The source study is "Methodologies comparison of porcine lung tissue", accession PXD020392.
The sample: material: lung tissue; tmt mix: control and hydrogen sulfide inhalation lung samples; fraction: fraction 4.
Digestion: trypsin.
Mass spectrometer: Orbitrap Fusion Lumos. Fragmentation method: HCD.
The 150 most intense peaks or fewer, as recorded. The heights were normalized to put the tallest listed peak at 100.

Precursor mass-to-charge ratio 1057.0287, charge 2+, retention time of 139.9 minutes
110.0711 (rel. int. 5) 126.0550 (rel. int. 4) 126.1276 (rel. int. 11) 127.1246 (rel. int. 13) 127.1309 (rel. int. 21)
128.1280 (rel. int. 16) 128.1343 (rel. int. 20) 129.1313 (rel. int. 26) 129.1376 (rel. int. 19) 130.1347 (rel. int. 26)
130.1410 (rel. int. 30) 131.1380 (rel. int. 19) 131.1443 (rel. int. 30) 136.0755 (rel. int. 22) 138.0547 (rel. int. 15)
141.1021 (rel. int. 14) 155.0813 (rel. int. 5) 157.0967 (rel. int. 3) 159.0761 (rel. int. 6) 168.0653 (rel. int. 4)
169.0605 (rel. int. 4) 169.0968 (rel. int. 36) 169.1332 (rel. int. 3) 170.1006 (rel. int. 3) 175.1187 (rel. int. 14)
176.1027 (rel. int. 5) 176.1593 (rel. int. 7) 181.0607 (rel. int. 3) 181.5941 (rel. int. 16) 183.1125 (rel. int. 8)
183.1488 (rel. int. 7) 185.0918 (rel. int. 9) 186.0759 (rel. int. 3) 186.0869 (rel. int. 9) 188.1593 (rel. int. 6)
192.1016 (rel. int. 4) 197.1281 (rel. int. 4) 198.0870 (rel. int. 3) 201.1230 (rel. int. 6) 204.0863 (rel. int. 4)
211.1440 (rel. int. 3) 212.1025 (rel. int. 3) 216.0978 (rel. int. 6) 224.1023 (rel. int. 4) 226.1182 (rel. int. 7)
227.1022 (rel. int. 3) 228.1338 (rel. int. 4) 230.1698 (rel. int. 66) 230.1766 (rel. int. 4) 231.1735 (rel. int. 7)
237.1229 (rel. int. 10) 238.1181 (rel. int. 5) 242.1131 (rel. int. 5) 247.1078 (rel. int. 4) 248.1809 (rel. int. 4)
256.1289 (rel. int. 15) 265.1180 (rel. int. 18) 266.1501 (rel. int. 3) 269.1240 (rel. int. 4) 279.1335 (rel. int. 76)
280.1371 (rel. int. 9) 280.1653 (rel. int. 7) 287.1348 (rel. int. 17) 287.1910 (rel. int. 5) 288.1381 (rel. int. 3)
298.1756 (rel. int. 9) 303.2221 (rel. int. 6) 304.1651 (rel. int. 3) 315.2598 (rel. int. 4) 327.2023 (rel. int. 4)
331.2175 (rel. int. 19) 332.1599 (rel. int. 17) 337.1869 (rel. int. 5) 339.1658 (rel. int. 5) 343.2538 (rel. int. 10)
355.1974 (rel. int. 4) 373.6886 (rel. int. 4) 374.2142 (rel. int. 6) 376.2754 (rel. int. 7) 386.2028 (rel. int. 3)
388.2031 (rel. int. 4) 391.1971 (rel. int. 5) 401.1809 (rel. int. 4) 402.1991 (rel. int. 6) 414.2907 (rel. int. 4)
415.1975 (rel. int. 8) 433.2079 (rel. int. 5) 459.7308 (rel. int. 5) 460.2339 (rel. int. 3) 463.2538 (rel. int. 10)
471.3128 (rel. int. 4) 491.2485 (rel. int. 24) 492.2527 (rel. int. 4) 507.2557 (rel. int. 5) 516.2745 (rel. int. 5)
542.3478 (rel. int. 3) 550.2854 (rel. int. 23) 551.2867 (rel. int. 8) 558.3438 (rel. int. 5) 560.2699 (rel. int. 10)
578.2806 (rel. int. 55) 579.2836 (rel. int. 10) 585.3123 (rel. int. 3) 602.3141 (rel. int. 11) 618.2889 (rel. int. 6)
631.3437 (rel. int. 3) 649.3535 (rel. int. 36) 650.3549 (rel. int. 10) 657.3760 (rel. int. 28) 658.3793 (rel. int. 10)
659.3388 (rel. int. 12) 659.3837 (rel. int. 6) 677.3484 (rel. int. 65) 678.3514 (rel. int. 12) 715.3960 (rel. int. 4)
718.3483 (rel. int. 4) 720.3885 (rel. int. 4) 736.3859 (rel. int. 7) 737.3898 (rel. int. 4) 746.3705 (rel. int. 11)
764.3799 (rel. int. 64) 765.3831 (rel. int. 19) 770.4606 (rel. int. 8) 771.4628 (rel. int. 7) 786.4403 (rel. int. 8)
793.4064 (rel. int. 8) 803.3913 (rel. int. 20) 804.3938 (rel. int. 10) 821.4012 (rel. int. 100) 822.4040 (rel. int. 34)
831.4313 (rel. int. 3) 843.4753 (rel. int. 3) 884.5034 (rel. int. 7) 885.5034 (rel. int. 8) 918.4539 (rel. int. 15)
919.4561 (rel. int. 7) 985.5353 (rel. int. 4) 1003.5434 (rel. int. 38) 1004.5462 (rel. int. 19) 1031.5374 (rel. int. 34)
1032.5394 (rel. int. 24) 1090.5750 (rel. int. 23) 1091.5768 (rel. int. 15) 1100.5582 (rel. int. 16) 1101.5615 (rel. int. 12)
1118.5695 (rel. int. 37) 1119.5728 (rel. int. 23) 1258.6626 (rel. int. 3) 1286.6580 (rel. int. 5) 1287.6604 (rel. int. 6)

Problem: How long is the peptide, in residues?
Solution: Length: 18 residues.

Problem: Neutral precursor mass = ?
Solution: The value is 2112.043 Da, the product of (m/z − 1.00728) and 2.

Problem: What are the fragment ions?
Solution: 126.1276 reporter ion, 127.1246 reporter ion, 127.1309 reporter ion, 128.1280 reporter ion, 128.1343 reporter ion, 129.1313 reporter ion, 129.1376 reporter ion, 130.1347 reporter ion, 130.1410 reporter ion, 131.1380 reporter ion, 131.1443 reporter ion, 136.0755 immonium Y, 141.1021 int(PA-CO), 155.0813 int(GP), 157.0967 int(SP-CO), 159.0761 int(TG), 169.0968 int(PA), 169.1332 int(VP-CO), 170.1006 int(PA) M+1, 183.1125 int(LS-H2O), 183.1488 int(PL-CO), 185.0918 int(SP), 186.0869 int(GQ), 197.1281 int(VP), 201.1230 int(LS), 211.1440 int(PL), 224.1023 int(SGP-H2O), 228.1338 int(QV), 230.1698 intact tag, 231.1735 intact tag M+1, 237.1229 int(YT-CO), 238.1181 int(SPA-H2O), 242.1131 int(SGP), 247.1078 int(YT-H2O), 256.1289 int(SPA), 265.1180 int(YT), 269.1240 int(TGQ-H2O), 279.1335 y2, 280.1371 y2 M+1, 280.1653 int(PLS-H2O), 287.1348 int(TGQ), 288.1381 int(TGQ) M+1, 298.1756 int(PLS), 303.2221 a1, 331.2175 b1, 332.1599 int(PAY), 355.1974 int(SGPL), 386.2028 int(TGQV), 433.2079 int(PAYT), 463.2538 a2, 491.2485 b2, 492.2527 b2 M+1, 550.2854 a3, 551.2867 a3 M+1, 560.2699 b3-H2O, 578.2806 b3, 579.2836 b3 M+1, 618.2889 int(PAYTGQ), 649.3535 a4, 650.3549 a4 M+1, 659.3388 b4-H2O, 677.3484 b4, 678.3514 b4 M+1, 736.3859 a5, 737.3898 a5 M+1, 746.3705 b5-H2O, 764.3799 b5, 765.3831 b5 M+1, 793.4064 a6, 803.3913 b6-H2O, 804.3938 b6-H2O M+1, 821.4012 b6, 822.4040 b6 M+1, 918.4539 b7, 919.4561 b7 M+1, 1003.5434 a8, 1004.5462 a8 M+1, 1031.5374 b8, 1032.5394 b8 M+1, 1090.5750 a9, 1091.5768 a9 M+1, 1100.5582 b9-H2O, 1101.5615 b9-H2O M+1, 1118.5695 b9, 1119.5728 b9 M+1, 1258.6626 a11, 1286.6580 b11, 1287.6604 b11 M+1

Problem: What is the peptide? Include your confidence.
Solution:
1. [+229.1629]-TC[+57.0215]SVSGPLSPAYTGQVPY, very high, 99%

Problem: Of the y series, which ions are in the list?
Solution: y2.

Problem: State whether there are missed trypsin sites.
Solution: Missed sites: 0.

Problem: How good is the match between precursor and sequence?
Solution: The calculated m/z equals 1057.0273; accordingly, the error equals +1.3 ppm.